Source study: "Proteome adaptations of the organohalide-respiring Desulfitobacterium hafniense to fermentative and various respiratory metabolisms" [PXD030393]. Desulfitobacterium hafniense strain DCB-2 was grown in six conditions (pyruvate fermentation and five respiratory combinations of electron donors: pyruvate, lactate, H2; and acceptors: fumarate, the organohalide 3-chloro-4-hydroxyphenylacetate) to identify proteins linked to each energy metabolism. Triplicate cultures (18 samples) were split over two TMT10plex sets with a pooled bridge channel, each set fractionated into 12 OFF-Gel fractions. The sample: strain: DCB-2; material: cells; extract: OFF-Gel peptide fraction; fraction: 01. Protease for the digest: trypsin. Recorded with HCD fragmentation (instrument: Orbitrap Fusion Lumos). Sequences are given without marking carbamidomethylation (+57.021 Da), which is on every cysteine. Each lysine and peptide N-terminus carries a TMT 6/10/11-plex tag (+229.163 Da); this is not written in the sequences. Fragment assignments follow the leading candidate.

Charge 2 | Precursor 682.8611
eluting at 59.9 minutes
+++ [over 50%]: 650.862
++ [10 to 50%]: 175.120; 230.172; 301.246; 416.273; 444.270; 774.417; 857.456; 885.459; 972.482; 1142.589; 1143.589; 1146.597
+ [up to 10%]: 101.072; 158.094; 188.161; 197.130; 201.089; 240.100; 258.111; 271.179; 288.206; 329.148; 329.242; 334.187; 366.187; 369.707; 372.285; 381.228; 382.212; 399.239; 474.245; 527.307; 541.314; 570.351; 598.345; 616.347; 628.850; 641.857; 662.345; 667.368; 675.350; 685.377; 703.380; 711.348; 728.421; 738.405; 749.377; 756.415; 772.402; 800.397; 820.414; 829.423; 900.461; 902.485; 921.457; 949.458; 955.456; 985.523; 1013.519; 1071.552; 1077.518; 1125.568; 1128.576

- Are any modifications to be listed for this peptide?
  Yes. Reportable: oxidation on M3.

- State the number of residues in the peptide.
  Residues: 10.

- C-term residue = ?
  That is arginine (R).

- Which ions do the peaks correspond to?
  y1 +R: 175.120
y2 +I: 288.206
y5 +AEQ: 616.347
y6 +S: 703.380
y7 +A: 774.417
y8 +M(+15.99): 921.457
b1 +V: 329.242
b2 +D: 444.270
b4 +M(+15.99)A: 662.345
b5 +S: 749.377
b6 +A: 820.414
b7 +E: 949.458
b8 +Q: 1077.518
y1-NH3: 158.094
y2-NH3: 271.179
y3-NH3: 399.239
y8-CH4SO: 857.456
y9-CH4SO: 972.482
b3-CH4SO: 527.307
b4-CH4SO: 598.345
b5-CH4SO: 685.377
b6-CH4SO: 756.415
b7-CH4SO: 885.459
b8-CH4SO: 1013.519
a1: 301.246
a2: 416.273
p-CH4SO++: 650.862
internal-AEQ: 329.148
imm Q: 101.072
whole tag: 230.172

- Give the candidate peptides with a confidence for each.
  VDM(+15.99)ASAEQIR
Confidence: 99%
Other possibilities: none found